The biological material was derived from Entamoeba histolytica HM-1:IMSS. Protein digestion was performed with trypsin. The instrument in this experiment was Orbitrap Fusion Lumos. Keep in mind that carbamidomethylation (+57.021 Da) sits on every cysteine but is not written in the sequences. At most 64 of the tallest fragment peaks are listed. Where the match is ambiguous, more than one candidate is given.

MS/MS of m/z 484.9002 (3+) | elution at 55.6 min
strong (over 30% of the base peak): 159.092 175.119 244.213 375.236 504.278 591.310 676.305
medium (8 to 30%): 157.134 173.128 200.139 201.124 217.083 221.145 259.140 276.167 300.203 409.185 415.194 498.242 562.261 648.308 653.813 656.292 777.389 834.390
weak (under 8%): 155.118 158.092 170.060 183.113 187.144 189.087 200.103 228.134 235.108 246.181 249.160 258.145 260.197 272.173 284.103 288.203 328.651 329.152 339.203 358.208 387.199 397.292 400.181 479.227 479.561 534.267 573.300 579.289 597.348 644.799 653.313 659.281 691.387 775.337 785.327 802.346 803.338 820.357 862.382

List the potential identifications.
REEFNWSEVTR (prob. 99%)

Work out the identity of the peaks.
159.09 = W immonium | 676.31 = b5 | 591.31 = y5 | 504.28 = y4 | 175.12 = y1 | 375.24 = y3 | 415.19 = b3 | 562.26 = b4 | 648.31 = a5 | 201.12 = internal VT | 777.39 = y6 | 259.14 = y2-NH3 | 276.17 = y2 | 217.08 = internal SE | 173.13 = internal VT-CO | 834.39 = a6 | 183.11 = internal VT-H2O | 573.30 = y5-H2O | 862.38 = b6 | 534.27 = a4 | 479.56 = precursor-NH3+++ iso1 | 158.09 = y1-NH3 | 479.23 = precursor-NH3+++ | 659.28 = b5-NH3 | 189.09 = internal SE-CO | 387.20 = a3 | 358.21 = y3-NH3

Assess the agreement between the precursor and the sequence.
The calculated value is m/z 484.9004, and the resulting error is -0.4 ppm.

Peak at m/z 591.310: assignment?
You are looking at y5 at m/z 591.310, which corresponds to the last 5 residues (SEVTR), charge 1+.

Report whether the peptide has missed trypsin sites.
Number missed: 1, directly after R1.

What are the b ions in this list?
b3, b4, b5 and b6.